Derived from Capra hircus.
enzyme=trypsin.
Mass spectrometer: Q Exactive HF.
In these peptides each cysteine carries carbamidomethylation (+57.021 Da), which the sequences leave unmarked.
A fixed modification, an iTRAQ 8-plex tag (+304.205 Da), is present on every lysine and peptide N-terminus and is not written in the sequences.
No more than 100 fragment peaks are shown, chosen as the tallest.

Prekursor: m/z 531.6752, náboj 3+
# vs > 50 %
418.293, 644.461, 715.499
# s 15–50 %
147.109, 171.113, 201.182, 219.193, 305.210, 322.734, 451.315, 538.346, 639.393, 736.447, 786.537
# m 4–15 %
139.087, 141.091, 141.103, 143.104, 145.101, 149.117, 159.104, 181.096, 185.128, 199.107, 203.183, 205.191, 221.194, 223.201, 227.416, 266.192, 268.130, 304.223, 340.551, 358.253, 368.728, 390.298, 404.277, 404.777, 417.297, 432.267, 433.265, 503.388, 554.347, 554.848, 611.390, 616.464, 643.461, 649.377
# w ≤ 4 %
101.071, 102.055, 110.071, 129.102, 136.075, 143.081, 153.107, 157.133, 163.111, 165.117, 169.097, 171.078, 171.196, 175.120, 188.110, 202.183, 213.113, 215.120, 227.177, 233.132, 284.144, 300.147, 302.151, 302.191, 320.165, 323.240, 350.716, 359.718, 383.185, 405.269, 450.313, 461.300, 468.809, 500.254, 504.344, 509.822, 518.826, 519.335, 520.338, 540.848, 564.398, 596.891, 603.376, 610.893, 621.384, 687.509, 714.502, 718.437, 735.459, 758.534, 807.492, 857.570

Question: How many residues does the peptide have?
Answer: It has 10 residues.

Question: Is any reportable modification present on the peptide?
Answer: No, nothing to report.

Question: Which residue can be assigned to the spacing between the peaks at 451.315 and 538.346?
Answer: Difference 87.031, in line with serine (S) (residue mass 87.032).

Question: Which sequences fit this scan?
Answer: ILLAAAPTSK
Probability: 0.99
Alternative assignments: none close

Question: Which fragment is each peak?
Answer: y1 (451.32), y2 (538.35), y3 (639.39), y4 (736.45), y4++ (368.73), y5 (807.49), b1 (418.29), b3 (644.46), b4 (715.50), b5 (786.54), b6 (857.57), y2-H2O (520.34), y3-H2O (621.38), y4-H2O (718.44), y4-H2O++ (359.72), a1 (390.30), a2 (503.39), a3 (616.46), int(AP-CO) (141.10), int(AA) (143.08), int(LA-CO) (157.13), int(AP) (169.10), int(PT-CO) (171.11), int(PT-H2O) (181.10), int(LA) (185.13), int(PT) (199.11), whole tag (305.21)

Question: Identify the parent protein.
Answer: Striatin interacting protein 2 (STRIP2, A0A452DXJ0), residues 531 to 540 (other genes whose proteins hold it: 11).

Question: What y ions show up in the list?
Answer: y1, y2, y3, y4 and y5.